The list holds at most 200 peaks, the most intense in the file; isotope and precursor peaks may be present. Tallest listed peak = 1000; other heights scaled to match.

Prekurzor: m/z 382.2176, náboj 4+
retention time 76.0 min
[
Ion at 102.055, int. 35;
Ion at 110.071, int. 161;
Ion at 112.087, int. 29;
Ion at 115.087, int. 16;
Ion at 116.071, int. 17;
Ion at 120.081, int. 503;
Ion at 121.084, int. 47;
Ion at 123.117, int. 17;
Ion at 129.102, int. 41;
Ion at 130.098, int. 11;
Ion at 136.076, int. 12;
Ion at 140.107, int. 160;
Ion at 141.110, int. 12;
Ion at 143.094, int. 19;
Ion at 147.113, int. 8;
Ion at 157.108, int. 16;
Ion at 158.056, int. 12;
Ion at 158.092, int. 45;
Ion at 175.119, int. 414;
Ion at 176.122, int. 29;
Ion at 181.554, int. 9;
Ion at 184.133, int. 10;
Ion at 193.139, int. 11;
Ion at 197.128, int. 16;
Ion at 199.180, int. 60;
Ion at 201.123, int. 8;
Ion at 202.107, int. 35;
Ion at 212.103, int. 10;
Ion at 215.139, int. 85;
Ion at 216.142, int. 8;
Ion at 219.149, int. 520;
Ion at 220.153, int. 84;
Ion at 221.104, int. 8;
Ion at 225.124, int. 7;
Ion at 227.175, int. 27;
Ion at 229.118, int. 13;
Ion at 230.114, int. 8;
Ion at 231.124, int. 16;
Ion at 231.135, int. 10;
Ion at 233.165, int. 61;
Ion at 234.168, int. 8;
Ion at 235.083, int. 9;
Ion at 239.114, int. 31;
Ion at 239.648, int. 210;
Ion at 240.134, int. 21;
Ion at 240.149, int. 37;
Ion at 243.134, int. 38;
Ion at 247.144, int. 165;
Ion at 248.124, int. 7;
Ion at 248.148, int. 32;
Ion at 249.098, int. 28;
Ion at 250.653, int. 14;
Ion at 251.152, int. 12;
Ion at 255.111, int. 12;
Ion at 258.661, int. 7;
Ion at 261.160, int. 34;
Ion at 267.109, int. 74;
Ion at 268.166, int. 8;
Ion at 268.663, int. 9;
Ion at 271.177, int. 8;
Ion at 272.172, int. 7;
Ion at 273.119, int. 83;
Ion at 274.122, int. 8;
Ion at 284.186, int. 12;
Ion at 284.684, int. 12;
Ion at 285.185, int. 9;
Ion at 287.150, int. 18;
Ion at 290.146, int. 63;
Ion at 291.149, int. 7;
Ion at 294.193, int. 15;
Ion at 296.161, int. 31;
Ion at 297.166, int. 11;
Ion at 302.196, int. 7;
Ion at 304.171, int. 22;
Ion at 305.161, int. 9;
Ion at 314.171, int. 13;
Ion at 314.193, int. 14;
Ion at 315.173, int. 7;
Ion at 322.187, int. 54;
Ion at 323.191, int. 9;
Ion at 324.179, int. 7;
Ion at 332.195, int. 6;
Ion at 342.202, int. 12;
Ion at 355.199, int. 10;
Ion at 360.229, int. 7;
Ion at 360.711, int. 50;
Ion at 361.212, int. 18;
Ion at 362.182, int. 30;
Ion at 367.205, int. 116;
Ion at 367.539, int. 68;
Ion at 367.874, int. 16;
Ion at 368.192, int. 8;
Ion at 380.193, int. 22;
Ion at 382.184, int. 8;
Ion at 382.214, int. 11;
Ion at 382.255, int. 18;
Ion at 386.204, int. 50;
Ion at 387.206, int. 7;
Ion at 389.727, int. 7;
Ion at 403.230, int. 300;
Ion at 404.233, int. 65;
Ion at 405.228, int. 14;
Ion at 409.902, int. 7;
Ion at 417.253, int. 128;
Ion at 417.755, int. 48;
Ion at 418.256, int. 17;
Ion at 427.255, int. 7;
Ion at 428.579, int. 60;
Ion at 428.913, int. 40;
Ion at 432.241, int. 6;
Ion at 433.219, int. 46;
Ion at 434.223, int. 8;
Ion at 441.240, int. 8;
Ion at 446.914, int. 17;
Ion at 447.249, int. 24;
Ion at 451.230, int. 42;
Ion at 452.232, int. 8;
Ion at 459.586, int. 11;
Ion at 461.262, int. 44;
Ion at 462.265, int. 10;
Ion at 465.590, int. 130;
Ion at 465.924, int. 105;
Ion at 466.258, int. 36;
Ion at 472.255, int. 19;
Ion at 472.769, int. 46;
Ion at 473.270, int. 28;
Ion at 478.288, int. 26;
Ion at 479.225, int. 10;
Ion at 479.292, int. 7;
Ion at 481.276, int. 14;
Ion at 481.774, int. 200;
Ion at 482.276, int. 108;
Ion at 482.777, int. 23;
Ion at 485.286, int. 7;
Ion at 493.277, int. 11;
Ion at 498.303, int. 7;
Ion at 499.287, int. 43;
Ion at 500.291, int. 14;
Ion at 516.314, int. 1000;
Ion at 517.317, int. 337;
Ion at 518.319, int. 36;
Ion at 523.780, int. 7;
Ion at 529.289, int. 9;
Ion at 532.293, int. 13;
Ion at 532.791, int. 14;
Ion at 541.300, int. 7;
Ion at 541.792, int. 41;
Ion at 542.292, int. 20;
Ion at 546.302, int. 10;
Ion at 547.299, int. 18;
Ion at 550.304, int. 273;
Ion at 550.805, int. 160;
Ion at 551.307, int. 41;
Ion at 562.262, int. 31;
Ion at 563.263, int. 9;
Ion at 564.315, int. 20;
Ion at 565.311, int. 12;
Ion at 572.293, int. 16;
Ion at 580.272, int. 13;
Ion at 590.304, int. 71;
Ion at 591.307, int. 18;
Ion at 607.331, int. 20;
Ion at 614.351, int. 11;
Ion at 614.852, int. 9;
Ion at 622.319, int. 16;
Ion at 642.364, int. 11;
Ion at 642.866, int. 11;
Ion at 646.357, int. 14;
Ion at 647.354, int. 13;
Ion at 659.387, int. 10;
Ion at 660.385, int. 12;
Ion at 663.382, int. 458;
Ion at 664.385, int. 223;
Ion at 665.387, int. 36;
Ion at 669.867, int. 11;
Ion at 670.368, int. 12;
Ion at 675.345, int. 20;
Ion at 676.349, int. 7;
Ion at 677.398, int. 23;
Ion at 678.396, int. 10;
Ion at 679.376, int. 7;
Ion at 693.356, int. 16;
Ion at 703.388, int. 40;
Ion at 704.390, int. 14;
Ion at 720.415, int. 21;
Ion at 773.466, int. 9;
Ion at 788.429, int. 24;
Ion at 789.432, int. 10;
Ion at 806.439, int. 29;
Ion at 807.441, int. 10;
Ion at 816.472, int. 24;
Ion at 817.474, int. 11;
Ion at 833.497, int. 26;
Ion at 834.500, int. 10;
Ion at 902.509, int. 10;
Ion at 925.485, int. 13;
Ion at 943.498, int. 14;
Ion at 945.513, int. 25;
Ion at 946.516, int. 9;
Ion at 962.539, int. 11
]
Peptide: LEK(+56.03)HELIEFRR
Probability correct: 0.90
Calculated monoisotopic mass: 1524.8413 Da; Matched intensity: 42%; From protein: Clathrin heavy chain 1 (CLTC, Q00610); Position in protein: 1499-1509; Species: Homo sapiens; Residues whose order the peaks leave open: L1-E2, F9-R10
Peak identities:
ion	m/z
immonium E	102.055
immonium H	110.071
immonium R-17	112.087
immonium F	120.081
immonium F M+1	121.084
y1-18	157.108
y1-17	158.092
y1	175.119
y1 M+1	176.122
a2	215.139
a2 M+1	216.142
b2-18	225.124
y3-17^2	231.135
y3^2	239.648
y3^2 M+1	240.149
b2	243.134
y4^2	304.171
y2-17	314.193
y5^2	360.711
y5^2 M+1	361.212
internal-HEL-18	362.182
y8^3	367.205
y8^3 M+1	367.539
y8^3 M+2	367.874
internal-HEL	380.193
y6^2	417.253
y6^2 M+1	417.755
y6^2 M+2	418.256
b3	427.255
y9^3	428.579
y9^3 M+1	428.913
internal-EFR	433.219
internal-EFR M+1	434.223
internal-EK(+56.03)H	451.230
internal-EK(+56.03)H M+1	452.232
y3-17	461.262
y3-17 M+1	462.265
y7-18^2	472.769
y7-18^2 M+1	473.270
y3	478.288
y3 M+1	479.292
y7^2	481.774
y7^2 M+1	482.276
y7^2 M+2	482.777
internal-HELI	493.277
y8-18^2	541.300
y8-17^2	541.792
y8-17^2 M+1	542.292
b4-18	546.302
y8^2	550.304
y8^2 M+1	550.805
y8^2 M+2	551.307
b4	564.315
internal-EK(+56.03)HE	580.272
y4-17	590.304
y4-17 M+1	591.307
y4	607.331
y9^2	642.364
y9^2 M+1	642.866
b5-18	675.345
b5-18 M+1	676.349
b5	693.356
y5-17	703.388
y5-17 M+1	704.390
y5	720.415
b6-18	788.429
b6-18 M+1	789.432
b6	806.439
b6 M+1	807.441
y6-17	816.472
y6-17 M+1	817.474
y6	833.497
y6 M+1	834.500
y7-17	945.513
y7-17 M+1	946.516
y7	962.539

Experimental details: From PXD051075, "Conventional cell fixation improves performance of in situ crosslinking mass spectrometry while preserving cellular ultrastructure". The study covers Escherichia coli and Homo sapiens. Recorded for this sample: strain: A549; material: cells; treatment: 4% formaldehyde fixation; dose: 1 mM labeling reagent; time: 30 min labeling; medium: Ham's F-12K with 10% FBS. Protein cleavage by trypsin. Note that the data were acquired on Orbitrap Eclipse with HCD fragmentation.